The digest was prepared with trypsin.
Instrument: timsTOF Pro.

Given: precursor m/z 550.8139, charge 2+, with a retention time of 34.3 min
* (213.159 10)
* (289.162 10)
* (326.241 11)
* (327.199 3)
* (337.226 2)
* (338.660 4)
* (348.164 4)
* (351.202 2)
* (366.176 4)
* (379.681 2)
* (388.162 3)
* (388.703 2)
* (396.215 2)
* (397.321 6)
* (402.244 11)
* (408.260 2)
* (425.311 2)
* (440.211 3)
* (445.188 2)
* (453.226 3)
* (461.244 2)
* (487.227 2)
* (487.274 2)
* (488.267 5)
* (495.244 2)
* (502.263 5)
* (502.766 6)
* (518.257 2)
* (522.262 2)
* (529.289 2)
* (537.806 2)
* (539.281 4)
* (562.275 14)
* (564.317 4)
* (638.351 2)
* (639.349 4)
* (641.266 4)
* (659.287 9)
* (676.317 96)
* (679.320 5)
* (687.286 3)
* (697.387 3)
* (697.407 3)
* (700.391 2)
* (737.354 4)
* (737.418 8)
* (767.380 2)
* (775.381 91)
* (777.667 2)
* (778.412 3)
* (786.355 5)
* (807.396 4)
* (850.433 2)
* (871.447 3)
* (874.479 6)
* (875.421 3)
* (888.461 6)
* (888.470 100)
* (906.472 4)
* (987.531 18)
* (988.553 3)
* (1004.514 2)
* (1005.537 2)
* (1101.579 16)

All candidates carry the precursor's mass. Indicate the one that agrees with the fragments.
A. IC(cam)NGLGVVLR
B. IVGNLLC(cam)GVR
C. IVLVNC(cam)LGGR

Candidate C. The matched b and y ions number 3 for A, 3 for B and 11 for C.

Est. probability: 99%
Marked peaks: b2 (213.159) | y3 (289.162) | b3 (326.241) | LVN internal (327.199) | y6 2+ (338.660) | y7-NH3 2+ (379.681) | NC(cam)L internal (388.162) | y4 (402.244) | b4 (425.311) | NC(cam)LG internal (445.188) | y5 (562.275) | y6-NH3 (659.287) | y6 (676.317) | y7 (775.381) | y8-NH3 (871.447) | y8 (888.470) | y9 (987.531)